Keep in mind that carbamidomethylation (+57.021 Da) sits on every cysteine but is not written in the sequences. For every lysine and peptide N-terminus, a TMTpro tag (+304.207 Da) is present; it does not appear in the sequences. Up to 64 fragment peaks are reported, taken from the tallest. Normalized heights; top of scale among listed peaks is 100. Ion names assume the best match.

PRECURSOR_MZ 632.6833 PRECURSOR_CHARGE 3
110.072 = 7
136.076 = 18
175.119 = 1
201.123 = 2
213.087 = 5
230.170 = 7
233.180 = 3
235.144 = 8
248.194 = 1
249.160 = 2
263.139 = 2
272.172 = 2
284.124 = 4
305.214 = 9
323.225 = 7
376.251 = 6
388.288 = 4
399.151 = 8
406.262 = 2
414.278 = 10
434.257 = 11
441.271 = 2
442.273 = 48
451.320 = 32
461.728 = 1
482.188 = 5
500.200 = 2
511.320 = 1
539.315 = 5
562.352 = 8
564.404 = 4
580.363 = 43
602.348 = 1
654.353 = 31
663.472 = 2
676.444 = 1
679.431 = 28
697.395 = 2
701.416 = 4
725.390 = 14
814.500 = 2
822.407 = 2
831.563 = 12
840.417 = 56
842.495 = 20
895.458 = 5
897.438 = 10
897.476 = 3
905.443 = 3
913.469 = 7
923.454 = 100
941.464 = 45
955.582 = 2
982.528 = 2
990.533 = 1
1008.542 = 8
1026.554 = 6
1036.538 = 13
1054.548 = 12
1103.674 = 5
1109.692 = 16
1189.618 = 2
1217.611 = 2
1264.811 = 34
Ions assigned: 451.320 is y1, 580.363 is y2, 679.431 is y3, 842.495 is y4, 955.582 is y5, 442.273 is b1, 654.353 is b3, 725.390 is b4, 840.417 is b5, 941.464 is b6, 1054.548 is b7, 1217.611 is b8, 562.352 is y2-H2O, 822.407 is b5-H2O, 923.454 is b6-H2O, 1036.538 is b7-H2O, 414.278 is a1, 697.395 is a4, 913.469 is a6, 1026.554 is a7, 1189.618 is a8, 213.087 is internal PD, 235.144 is internal YV-CO, 263.139 is internal YV, 284.124 is internal PDA, 399.151 is internal PDAD, 500.200 is internal PDADT, 110.072 is H immonium, 136.076 is Y immonium, 305.214 is tag ion
Proposed peptide: HPDADTLYVEK
Confidence: near certain, 99%
Calculated mass: 1895.0286 Da
Mass error: -0.3 ppm
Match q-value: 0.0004
Taxon: Python bivittatus

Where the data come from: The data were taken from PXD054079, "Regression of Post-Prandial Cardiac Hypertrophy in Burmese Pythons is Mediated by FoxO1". Species of origin: Python bivittatus. Sample conditions: material: heart ventricle tissue; mixed: pooled feeding timepoints (TMT multiplex). The peptides result from digestion with trypsin. Tandem mass spectra were obtained on Q Exactive HF-X. Multiply charged fragments may be listed at their singly charged m/z, since the data were charge-deconvoluted.